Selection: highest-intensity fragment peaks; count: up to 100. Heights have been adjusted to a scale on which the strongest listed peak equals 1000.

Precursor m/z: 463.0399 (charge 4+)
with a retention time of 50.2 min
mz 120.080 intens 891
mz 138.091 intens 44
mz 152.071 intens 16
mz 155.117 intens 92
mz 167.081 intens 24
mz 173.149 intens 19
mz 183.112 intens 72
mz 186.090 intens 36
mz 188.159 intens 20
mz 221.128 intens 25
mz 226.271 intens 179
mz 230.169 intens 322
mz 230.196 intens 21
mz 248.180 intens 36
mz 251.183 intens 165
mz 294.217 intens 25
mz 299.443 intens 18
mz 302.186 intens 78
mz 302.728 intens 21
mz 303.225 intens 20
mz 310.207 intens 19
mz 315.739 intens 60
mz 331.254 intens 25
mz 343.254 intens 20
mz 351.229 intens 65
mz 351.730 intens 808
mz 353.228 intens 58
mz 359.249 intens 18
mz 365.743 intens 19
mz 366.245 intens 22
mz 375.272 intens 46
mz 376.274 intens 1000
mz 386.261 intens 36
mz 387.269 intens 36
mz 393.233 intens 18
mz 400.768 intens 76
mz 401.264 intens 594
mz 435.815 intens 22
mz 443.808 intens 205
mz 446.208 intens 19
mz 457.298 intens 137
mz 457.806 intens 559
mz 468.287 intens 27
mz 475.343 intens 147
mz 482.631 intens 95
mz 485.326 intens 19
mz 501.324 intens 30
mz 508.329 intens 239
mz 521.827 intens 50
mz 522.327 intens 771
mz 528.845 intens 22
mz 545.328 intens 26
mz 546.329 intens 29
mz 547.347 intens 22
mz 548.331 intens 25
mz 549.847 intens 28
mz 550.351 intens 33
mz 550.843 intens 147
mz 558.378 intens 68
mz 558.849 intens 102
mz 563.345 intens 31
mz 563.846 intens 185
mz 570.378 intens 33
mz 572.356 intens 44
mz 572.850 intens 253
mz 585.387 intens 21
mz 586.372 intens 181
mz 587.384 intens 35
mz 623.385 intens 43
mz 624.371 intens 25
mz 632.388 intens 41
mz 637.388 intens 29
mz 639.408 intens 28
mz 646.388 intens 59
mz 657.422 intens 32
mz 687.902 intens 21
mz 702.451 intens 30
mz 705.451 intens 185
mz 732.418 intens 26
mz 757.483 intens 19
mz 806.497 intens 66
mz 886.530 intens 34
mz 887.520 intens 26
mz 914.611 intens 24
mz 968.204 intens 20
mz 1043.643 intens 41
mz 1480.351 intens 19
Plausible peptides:
1. [TMT6plex]-K[TMT6plex]DVLETFT[Dehydrated]VK[TMT6plex] [highly likely]
Modifications: a TMT 6/10/11-plex tag on the N-terminus, a TMT 6/10/11-plex tag on K1, dehydration on T8 and a TMT 6/10/11-plex tag on K10; Mass error: -1.3 ppm; From protein: CD9 antigen (CD9, P21926); Residues the ladder does not order: none
Peaks accounted for: immonium F 120.080, internal T[Dehydrated]V-CO 155.117, internal T[Dehydrated]V 183.112, cleaved tag 230.169, b1^2 294.217, b2^2 351.730, y4^2 353.228, y1-NH3 359.249, y1 376.274, b3^2 401.264, b4^2 457.806, y2 475.343, b5^2 522.327, y3 558.378, b6-H2O^2 563.846, b6^2 572.850, b7^2 646.388, b8^2 687.902, b2 702.451, y4 705.451, y5 806.497, b4 914.611, b5 1043.643

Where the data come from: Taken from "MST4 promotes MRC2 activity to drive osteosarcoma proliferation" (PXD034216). The analysed material came from Homo sapiens. Recorded for this sample: strain: SaOS-2; material: osteosarcoma cells; tmt mix: MST4 overexpression and empty vector control, three replicates each. Enzyme used for proteolysis: trypsin. Note that the data were acquired on Orbitrap Fusion with HCD fragmentation.